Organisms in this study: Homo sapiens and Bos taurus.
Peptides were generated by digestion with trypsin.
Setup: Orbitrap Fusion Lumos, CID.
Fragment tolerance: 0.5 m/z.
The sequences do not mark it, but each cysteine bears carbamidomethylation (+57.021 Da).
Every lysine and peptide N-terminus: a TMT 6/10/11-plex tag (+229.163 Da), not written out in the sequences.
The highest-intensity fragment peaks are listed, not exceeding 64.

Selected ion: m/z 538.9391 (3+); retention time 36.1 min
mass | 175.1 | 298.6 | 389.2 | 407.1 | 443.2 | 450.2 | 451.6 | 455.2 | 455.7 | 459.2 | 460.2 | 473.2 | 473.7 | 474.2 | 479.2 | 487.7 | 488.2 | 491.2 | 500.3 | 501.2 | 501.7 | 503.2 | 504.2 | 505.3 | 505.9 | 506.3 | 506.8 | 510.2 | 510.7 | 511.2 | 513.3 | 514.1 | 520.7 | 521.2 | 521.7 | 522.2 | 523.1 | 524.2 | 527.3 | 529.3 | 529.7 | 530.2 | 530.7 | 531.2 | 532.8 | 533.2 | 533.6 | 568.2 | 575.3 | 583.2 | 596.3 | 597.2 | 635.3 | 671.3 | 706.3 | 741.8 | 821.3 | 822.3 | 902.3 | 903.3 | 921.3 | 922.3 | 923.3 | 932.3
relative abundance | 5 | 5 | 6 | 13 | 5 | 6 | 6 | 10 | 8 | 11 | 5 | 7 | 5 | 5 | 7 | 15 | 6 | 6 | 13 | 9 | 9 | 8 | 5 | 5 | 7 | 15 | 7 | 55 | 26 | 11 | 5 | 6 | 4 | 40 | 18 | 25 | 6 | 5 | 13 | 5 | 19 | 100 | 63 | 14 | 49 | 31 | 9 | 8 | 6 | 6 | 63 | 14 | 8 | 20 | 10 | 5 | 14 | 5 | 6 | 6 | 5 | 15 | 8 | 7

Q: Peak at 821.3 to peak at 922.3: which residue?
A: Difference 101.0, in line with threonine (T) (residue mass 101.0).

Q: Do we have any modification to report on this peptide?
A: No, nothing to report.

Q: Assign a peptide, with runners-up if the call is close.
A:
  TQHPTDANATSSR - near certain, 99%

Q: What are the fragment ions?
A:
175.1  y1
298.6  b3++
450.2  y4
455.2  b6++
459.2  b2
460.2  b2 M+1
501.7  y10-NH3++ or y10-H2O++
503.2  y5-H2O
510.2  y10++
521.2  y5
532.8  parent-H2O+++
568.2  a3
583.2  b9++
596.3  b3
597.2  b3 M+1
635.3  y6
706.3  y7
821.3  y8
822.3  y8 M+1
922.3  y9
923.3  y9 M+1

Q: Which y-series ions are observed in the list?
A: y1, y4, y5, y6, y7, y8, y9 and y10.

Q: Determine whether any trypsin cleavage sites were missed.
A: No missed cleavages.

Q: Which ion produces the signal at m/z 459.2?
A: m/z 459.2 represents b2, namely the first 2 residues (TQ), charge 1+.